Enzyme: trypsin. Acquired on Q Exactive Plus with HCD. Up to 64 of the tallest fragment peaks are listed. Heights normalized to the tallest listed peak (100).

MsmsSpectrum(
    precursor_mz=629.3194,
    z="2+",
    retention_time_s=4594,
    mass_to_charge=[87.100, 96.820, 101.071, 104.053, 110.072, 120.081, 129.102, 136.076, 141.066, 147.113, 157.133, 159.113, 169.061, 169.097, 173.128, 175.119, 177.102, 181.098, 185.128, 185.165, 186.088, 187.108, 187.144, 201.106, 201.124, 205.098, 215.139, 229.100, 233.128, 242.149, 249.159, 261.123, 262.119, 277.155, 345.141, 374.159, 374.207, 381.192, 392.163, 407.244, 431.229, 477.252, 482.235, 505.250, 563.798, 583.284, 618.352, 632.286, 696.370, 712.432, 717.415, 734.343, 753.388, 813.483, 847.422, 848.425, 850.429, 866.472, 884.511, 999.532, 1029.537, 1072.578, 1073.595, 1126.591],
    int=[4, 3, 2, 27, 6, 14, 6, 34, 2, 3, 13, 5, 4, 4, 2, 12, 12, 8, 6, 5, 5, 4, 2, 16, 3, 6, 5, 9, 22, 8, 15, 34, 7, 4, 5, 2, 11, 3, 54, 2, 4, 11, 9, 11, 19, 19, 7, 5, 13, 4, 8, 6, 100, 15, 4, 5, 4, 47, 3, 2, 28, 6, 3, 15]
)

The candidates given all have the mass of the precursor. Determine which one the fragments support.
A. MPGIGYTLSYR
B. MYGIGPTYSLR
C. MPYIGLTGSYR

The peptide is MPYIGLTGSYR (C).

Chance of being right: 0.99
Peak identities:
* 175.119 = y1
* 482.235 = y4
* 583.284 = y5
* 696.370 = y6
* 753.388 = y7
* 866.472 = y8
* 1029.537 = y9
* 1126.591 = y10
* 563.798 = y10++
* 229.100 = b2
* 392.163 = b3
* 505.250 = b4
* 201.106 = a2
* 477.252 = a4
* 187.144 = int. LT-CO
* 215.139 = int. LT
* 233.128 = int. PY-CO
* 249.159 = int. YI-CO
* 261.123 = int. PY
* 277.155 = int. YI
* 374.207 = int. PYI
* 431.229 = int. PYIG
* 104.053 = imm(M)
* 136.076 = imm(Y)